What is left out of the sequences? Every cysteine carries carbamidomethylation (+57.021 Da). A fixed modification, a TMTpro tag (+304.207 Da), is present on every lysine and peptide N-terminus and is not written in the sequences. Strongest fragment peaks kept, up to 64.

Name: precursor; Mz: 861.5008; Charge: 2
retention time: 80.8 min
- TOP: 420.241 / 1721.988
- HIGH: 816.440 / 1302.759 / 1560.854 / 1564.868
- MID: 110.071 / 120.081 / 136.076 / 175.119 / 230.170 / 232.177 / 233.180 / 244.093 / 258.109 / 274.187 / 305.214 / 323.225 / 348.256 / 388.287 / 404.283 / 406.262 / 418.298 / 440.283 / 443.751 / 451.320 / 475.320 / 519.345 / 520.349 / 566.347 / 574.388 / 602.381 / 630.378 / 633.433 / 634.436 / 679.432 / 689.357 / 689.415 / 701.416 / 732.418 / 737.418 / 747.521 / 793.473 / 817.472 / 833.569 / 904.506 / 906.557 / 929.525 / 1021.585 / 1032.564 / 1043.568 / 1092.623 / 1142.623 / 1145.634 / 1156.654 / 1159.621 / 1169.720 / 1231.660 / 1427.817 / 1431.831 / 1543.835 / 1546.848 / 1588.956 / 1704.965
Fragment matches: 566.347 [y2], 679.432 [y3], 793.473 [y4], 906.557 [y5], 1021.585 [y6], 1092.623 [y7], 1302.759 [y9], 420.241 [b1], 630.378 [b3], 701.416 [b4], 816.440 [b5], 929.525 [b6], 1043.568 [b7], 1156.654 [b8], 1588.956 [b9], 602.381 [a3], 1721.988 [precursor], 305.214 [cleaved tag]
Possible identities:
- DPLADLNIKD 0.99
Modified residues: only the fixed ones
Chemical formula: C64[13C]14H130N14[15N]4O24
Monoisotopic mass: 1720.9856 Da
Mass error: +0.8 ppm
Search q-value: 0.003
From protein: Clathrin coat assembly protein AP180 (Snap91, Q05140)
Observed mass: 1720.987 Da
Order not fixed by the main ion series: P2-L3

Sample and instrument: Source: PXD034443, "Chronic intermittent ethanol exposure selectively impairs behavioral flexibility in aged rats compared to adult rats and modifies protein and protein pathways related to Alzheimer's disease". organism=Rattus norvegicus. Sample conditions: material: hippocampus; time: aged (70 weeks old at start); tmt mix: ethanol gavage and water gavage rats; fraction: 23. Peptides were produced with trypsin as the protease. MS instrument: Q Exactive HF.